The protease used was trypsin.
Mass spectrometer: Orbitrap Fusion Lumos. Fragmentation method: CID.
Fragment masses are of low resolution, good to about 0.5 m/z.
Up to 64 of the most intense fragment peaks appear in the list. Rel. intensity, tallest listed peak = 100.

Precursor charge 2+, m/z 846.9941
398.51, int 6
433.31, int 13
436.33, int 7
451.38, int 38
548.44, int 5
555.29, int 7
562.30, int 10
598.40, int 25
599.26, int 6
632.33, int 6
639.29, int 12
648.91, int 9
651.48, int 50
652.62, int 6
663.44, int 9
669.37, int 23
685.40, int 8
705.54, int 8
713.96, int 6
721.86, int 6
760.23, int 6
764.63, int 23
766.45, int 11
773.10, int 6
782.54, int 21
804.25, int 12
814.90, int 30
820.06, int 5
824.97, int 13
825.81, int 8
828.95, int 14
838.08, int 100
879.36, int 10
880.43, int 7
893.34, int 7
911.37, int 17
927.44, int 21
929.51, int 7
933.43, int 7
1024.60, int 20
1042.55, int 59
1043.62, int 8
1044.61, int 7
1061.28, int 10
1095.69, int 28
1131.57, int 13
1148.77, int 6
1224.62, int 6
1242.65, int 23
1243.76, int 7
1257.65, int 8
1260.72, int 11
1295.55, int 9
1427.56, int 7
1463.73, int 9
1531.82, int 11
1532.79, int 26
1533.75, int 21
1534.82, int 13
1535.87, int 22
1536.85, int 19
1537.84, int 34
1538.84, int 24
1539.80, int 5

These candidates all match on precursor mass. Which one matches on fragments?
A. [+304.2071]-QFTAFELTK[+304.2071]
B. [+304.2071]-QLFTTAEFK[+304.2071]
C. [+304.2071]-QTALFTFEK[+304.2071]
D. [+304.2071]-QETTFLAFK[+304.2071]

Choice D, [+304.2071]-QETTFLAFK[+304.2071]. Totals of matched b and y ions: 4 for A, 6 for B, 5 for C and 15 for D.

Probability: 0.99
Fragment ions:
451.38,y1
598.40,y2
669.37,y3
782.54,y4
929.51,y5
1131.57,y7
1260.72,y8
433.31,b1
562.30,b2
663.44,b3
911.37,b5
1024.60,b6
1095.69,b7
1242.65,b8
651.48,y3-18
1224.62,b8-18
838.08,precursor-18(2+)
599.26,y2+i
652.62,y3-18+i